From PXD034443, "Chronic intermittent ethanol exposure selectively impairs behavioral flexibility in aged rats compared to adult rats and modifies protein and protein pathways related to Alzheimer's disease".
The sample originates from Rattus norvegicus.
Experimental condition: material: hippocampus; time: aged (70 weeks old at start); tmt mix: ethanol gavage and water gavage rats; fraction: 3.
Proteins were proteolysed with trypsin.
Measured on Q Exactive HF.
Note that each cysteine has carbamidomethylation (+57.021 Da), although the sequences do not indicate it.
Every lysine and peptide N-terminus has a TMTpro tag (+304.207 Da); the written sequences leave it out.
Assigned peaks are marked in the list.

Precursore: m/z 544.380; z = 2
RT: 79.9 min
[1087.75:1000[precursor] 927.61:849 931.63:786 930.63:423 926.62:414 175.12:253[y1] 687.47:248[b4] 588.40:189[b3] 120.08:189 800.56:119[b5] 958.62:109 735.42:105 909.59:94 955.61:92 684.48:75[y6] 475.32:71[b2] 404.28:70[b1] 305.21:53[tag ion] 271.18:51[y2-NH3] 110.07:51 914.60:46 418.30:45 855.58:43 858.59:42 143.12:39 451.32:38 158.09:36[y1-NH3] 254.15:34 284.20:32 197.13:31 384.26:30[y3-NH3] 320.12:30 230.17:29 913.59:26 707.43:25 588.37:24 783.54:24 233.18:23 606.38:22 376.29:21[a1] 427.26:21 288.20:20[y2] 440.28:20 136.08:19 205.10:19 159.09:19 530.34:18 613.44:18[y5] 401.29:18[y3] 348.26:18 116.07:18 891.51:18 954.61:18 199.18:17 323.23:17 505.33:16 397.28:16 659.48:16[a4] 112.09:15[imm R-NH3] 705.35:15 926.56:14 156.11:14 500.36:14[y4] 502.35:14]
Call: VALVLLR
Confidence: 0.50
Runners-up: VAIVLLR (prob. 0.50)